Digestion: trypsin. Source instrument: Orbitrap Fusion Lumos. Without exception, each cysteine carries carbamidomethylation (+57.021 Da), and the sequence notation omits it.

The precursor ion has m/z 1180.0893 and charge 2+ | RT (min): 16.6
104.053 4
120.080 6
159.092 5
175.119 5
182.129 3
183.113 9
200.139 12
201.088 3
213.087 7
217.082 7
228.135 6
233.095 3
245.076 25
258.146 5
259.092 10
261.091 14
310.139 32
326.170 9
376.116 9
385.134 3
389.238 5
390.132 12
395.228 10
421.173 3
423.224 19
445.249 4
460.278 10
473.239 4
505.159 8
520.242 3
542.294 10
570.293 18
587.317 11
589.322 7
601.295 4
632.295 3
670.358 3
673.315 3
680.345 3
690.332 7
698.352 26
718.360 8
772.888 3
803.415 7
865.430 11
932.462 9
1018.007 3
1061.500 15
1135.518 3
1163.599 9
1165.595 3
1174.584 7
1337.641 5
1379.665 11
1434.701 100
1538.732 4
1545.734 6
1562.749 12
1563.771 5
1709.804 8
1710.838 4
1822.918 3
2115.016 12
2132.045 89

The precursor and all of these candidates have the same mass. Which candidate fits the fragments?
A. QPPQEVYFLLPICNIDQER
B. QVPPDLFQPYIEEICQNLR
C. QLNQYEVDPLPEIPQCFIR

B; QVPPDLFQPYIEEICQNLR. Matches among the b and y ions: 1 for A, 14 for B and 1 for C.

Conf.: 0.98
Annotation: 1434.701 [y11]; 2132.045 [y17]; 310.139 [PPD internal]; 698.352 [PPDLFQ internal]; 423.224 [PPDL internal]; 570.293 [PPDLF internal]; 1061.500 [y8]; 2115.016 [y17-NH3]; 200.139 [a2]; 1562.749 [y12]; 259.092 [EE internal]; 326.170 [PDL internal]; 932.462 [y7]; 1709.804 [y13]; 213.087 [PD internal]; 1174.584 [y9]; 690.332 [y5]; 803.415 [y6]; 1545.734 [y12-NH3]; 228.135 [b2]; 120.080 [immonium F]; 1337.641 [y10]; 175.119 [y1]; 1538.732 [b13-H2O]; 601.295 [PDLFQ internal]; 473.239 [PDLF internal]; 1018.007 [y16^2]; 673.315 [y5-NH3]; 1822.918 [y14]; 520.242 [b5-NH3]; 632.295 [PYIEE internal]; 772.888 [y12-H2O^2]
Looks chimeric with: DEMEEWSASEANLFEEALEK (2+), giving 245.076 [b2]; 376.116 [b3]; 389.238 [y3]; 460.278 [y4]; 505.159 [b4]; 589.322 [y5]; 718.360 [y6]; 865.430 [y7]; 1163.599 [y10]; 1379.665 [y12]